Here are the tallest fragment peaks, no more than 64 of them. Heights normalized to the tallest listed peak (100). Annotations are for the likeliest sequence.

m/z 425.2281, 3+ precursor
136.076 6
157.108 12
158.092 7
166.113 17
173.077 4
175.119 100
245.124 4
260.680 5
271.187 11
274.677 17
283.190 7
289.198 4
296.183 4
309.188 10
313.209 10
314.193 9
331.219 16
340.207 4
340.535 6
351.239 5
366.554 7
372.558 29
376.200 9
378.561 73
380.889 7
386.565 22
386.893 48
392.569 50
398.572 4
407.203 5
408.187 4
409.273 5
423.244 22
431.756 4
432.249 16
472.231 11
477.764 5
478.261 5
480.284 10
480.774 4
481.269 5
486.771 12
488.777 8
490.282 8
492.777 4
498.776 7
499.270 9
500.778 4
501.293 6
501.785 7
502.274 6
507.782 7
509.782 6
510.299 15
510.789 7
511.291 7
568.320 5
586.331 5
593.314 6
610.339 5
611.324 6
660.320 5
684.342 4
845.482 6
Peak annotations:
| m/z | ion |
|---|---|
| 175.12 | y1 |
| 331.22 | y2 |
| 166.11 | y2 2+ |
| 274.68 | b2 2+ |
| 472.23 | b5 2+ |
| 157.11 | y1-H2O |
| 158.09 | y1-NH3 |
| 313.21 | y2-H2O |
| 314.19 | y2-NH3 |
| 309.19 | b3-H3PO4 2+ |
| 845.48 | b5-H3PO4 |
| 423.24 | b5-H3PO4 2+ |
| 501.29 | b6-H3PO4 2+ |
| 392.57 | parent-H3PO4 3+ |
Peptide matches:
1. (+304.21)-SRS(+79.97)LDRR, 0.80
2. (+304.21)-S(+79.97)RSLDRR, 0.15

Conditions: The sample is from Homo sapiens. Sample details: run type: fraction series; extract: Fe-NTA phosphopeptide enrichment; fraction: 23. The proteins had been digested by trypsin. Spectra from Orbitrap Ascend, fragmentation method HCD.